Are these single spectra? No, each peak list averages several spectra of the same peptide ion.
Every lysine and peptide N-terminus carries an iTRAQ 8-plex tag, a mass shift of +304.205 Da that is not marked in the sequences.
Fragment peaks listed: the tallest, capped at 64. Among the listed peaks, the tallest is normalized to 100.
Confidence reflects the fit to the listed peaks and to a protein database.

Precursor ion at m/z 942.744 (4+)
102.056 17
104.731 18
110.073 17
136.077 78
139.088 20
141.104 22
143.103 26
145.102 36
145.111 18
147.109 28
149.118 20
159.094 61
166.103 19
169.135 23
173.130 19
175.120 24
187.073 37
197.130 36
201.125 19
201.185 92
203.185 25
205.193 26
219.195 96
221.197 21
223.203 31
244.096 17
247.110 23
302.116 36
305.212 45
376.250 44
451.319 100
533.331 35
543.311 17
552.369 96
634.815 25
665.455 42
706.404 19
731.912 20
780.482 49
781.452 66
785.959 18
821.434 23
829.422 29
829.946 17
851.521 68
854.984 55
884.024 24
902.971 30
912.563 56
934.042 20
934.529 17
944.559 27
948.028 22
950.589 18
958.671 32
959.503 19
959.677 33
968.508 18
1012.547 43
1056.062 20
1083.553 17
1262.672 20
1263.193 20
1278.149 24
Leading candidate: AAGEKPENGVFWESAGEGEYTVADITK [very high]
Mods: only the fixed ones; Formula: C147[13C]21H259N40[15N]3O54; Theoretical neutral mass: 3766.9458 Da; Explained intensity: 42%; Cleavages seen: 14 of 26; Order not fixed by the main ion series: A2-K5, P6-G9, A15-T21
What each peak is: 102.056 [E immonium]; 136.077 [Y immonium]; 159.094 [W immonium]; 244.096 [internal-GEG]; 305.212 [whole tag]; 376.250 [b1]; 451.319 [y1]; 533.331 [b5^2]; 552.369 [y2]; 665.455 [y3]; 731.912 [b9^2]; 780.482 [y4]; 781.452 [b10^2]; 851.521 [y5]; 854.984 [b11^2]; 948.028 [b12^2]; 950.589 [y6]; 1012.547 [b13^2]; 1056.062 [b14^2]

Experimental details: Taxonomy: Escherichia coli. The data were collected using HCD fragmentation.